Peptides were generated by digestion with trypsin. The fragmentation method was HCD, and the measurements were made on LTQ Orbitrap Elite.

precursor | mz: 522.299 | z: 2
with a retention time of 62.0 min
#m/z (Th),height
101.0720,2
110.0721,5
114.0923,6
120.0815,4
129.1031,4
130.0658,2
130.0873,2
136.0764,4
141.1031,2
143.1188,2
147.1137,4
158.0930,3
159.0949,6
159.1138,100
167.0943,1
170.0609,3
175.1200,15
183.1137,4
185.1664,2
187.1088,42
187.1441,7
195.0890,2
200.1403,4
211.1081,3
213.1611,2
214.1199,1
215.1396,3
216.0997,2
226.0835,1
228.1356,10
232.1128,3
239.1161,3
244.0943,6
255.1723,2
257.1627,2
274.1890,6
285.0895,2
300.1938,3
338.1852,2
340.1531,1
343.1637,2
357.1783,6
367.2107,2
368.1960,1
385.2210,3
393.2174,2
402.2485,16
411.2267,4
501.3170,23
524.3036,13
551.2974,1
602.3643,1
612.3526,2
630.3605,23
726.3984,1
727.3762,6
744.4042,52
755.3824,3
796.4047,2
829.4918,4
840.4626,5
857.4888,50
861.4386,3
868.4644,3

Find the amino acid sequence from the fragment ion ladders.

The precursor's neutral mass is 1042.583 Da, given m/z 522.299 and charge 2+.

For the y series, read from the C-terminus and start from water plus a proton (19.018):
y1 175.1200: +156.1022 = R
y2 274.1890: +99.0690 = V
y3 402.2485: +128.0595 = Q
y4 501.3170: +99.0685 = V
y5 630.3605: +129.0435 = E
y6 744.4042: +114.0437 = N
y7 857.4888: +113.0846 = L/I
Last y ion to whole peptide (MH+): 186.10 = possibly S + V

b series, read from the N-terminus, starting from a proton (1.007):
b2 187.1088: +186.1015 = possibly S + V
b3 300.1938: +113.0850 = L/I

Together the steps give [186.1015]LNEVQVR, with each open stretch written as its mass. Leu and Ile weigh the same, so both are written L.

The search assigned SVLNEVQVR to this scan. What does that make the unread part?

Gap 186.1015 -> SV (186.100)
Its calculated mass is 1042.577 Da, and the precursor gives 1042.583.

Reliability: confident
Explained peaks: imm Q = 101.0720 | y1-17 = 158.0930 | a2 = 159.1138 | y1 = 175.1200 | internal VL-28 = 185.1664 | b2 = 187.1088 | internal LN-28 = 200.1403 | internal VL = 213.1611 | internal NE-28 = 216.0997 | internal NE-18 = 226.0835 | internal LN = 228.1356 | internal NE = 244.0943 | y2-17 = 257.1627 | y2 = 274.1890 | b3 = 300.1938 | internal NEV = 343.1637 | internal LNE = 357.1783 | y3-17 = 385.2210 | y3 = 402.2485 | y4 = 501.3170 | y5-18 = 612.3526 | y5 = 630.3605 | y6-18 = 726.3984 | y6-17 = 727.3762 | y6 = 744.4042 | y7-17 = 840.4626 | y7 = 857.4888